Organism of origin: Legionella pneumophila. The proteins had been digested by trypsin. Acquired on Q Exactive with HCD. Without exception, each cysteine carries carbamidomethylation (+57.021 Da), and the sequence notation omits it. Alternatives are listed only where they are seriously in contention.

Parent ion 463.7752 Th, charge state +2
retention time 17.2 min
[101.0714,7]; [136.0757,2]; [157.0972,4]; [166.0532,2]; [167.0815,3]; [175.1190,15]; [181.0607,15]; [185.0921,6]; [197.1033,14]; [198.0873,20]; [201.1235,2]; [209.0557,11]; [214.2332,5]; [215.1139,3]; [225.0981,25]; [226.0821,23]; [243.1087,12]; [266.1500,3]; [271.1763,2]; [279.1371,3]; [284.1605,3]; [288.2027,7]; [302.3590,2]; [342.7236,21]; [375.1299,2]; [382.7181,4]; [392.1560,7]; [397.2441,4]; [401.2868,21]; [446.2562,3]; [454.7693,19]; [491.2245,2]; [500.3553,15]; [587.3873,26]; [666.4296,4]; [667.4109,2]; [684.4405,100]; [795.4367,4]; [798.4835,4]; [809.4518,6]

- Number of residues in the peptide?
  8 residues in total.

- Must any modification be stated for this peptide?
  No, nothing to report.

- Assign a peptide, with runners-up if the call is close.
  QNPSVIIR (prob. 99%)

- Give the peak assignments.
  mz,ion
175.1190,y1
288.2027,y2
401.2868,y3
500.3553,y4
587.3873,y5
684.4405,y6
342.7236,y6²⁺
798.4835,y7
243.1087,b2
271.1763,y2-NH3
666.4296,y6-H2O
667.4109,y6-NH3
225.0981,b2-H2O
226.0821,b2-NH3
101.0714,a1
215.1139,a2
454.7693,parent-H2O²⁺
157.0972,int(PS-CO)
167.0815,int(PS-H2O)
185.0921,int(PS)
266.1500,int(PSV-H2O)
284.1605,int(PSV)
397.2441,int(PSVI)

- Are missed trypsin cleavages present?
  No site was missed.

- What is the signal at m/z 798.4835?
  m/z 798.4835 = y7; the last 7 residues (NPSVIIR), charge 1+.

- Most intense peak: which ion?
  The peak at m/z 684.4405 is the ion y6, which here means the last 6 residues (PSVIIR), charge 1+.

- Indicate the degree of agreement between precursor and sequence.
  The theoretical value, m/z 463.7745, yields a relative error of +1.4 ppm.